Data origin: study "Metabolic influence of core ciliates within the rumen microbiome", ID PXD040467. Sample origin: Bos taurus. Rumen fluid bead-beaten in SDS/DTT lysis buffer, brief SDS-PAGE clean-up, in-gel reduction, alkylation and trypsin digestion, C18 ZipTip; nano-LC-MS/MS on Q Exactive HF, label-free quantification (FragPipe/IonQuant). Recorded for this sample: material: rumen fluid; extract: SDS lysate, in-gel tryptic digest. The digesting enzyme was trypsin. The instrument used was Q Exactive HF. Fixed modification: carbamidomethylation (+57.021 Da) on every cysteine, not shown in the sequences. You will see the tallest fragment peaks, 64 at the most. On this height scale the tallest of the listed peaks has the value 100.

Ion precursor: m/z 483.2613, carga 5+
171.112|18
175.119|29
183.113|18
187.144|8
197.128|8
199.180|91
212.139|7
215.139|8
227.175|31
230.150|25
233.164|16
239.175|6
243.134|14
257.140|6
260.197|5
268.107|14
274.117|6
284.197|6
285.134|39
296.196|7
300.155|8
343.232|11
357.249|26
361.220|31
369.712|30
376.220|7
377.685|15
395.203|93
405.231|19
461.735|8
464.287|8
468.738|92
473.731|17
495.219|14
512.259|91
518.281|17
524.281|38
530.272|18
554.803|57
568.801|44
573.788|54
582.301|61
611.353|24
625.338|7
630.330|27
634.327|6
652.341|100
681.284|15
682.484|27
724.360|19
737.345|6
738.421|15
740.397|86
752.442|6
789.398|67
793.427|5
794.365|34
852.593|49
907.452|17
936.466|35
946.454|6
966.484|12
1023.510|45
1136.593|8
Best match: TKLEDHLEGIINIFHQYSVR (high, 99%)
Modifications: none
Molecular formula: C109H170N30O32
Calculated mass: 2411.2597 Da
Precursor mass error: +4.3 ppm
Intensity explained: 65%
Bond coverage: 13 of 19
From protein: Protein S100-A12 (S100A12, P79105)
Residues: 2-21
Taxon: Bos taurus
Observed mass: 2411.270 Da
Fragment assignments: y1 +R (175.12), y3 +SV (361.22), y4 +Y (524.28), y5 +Q (652.34), y6 +H (789.40), y6²⁺ (395.20), y7 +F (936.47), y7²⁺ (468.74), y9²⁺ +NI (582.30), b2 +TK (230.15), b3 +L (343.23), b6 +EDH (724.36), b8 +LE (966.48), b9 +G (1023.51), b9²⁺ (512.26), b10 +I (1136.59), b10²⁺ (568.80), b11²⁺ +I (625.34), b16³⁺ (630.33), y5-H2O (634.33), y9-NH3²⁺ (573.79), b2-H2O (212.14), int(GI) (171.11), int(II-CO) (199.18), int(LE-CO) (215.14), int(II) (227.18), int(LE) (243.13), int(FH-CO) (257.14), int(GII) (284.20), int(FH) (285.13), int(LEG) (300.16), int(LEDH) (495.22)